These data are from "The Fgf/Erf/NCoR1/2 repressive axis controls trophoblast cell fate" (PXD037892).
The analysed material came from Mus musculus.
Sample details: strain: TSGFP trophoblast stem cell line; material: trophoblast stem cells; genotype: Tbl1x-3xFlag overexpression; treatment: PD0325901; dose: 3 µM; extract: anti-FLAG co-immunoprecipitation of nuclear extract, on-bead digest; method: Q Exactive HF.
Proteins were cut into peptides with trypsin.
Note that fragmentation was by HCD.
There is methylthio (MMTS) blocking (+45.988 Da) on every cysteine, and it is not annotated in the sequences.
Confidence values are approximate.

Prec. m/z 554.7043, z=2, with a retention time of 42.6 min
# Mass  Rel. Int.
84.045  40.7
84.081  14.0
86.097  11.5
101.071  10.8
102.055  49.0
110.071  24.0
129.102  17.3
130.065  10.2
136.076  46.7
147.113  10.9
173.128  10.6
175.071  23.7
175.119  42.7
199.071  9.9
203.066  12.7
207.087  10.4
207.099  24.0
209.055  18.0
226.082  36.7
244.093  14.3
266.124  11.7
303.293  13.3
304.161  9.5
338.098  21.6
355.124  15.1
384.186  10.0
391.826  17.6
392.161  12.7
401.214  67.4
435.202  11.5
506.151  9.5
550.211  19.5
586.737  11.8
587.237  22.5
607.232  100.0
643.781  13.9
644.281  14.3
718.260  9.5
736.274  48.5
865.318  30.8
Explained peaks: 84.045 [Imm-E-H2O] | 102.055 [a1] | 175.119 [y1] | 226.082 [b2-H2O] | 244.093 [b2] | 304.161 [y2] | 355.124 [b3-H2O] | 384.186 [y3-NH3] | 401.214 [y3] | 550.211 [y4] | 607.232 [y5] | 718.260 [y6-H2O] | 736.274 [y6] | 865.318 [y7]
Candidate: ENEEGCPER (prob. 99%)
Mods: only the fixed ones | Elemental formula: C41H65N13O19S2 | Theoretical neutral mass: 1107.3961 Da | Explained intensity: 54% | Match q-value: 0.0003 | Precursor neutral mass: 1107.394 Da | Order taken from the database: E1-N2